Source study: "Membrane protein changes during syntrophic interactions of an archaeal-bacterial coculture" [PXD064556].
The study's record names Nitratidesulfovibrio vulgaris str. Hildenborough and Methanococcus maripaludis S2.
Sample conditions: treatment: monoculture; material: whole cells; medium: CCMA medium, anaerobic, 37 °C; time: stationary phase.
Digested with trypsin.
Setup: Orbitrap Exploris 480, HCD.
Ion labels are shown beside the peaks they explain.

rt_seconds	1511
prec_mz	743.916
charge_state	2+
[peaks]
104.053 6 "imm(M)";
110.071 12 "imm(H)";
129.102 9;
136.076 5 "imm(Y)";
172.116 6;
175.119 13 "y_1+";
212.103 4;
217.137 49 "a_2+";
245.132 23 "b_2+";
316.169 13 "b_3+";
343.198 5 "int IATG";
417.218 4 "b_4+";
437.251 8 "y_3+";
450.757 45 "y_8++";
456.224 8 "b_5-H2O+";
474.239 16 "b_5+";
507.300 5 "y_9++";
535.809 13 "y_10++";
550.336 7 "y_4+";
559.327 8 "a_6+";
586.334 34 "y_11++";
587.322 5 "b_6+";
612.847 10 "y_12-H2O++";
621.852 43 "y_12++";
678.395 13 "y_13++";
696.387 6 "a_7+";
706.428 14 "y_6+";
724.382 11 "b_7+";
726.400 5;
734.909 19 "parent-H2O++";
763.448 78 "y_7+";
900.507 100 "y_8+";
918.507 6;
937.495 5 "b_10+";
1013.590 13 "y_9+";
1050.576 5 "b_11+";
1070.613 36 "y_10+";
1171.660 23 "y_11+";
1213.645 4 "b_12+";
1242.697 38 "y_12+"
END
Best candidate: MIATGIHGGVIYVR, probability 99%
Modified residues: none | Bonds covered: 12 of 13 | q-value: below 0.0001 | Protein: Glutamate synthase large subunit archaeal subunit 3 (MMP0082, Q6M136) | Organism: Methanococcus maripaludis | Precursor neutral mass: 1485.817 Da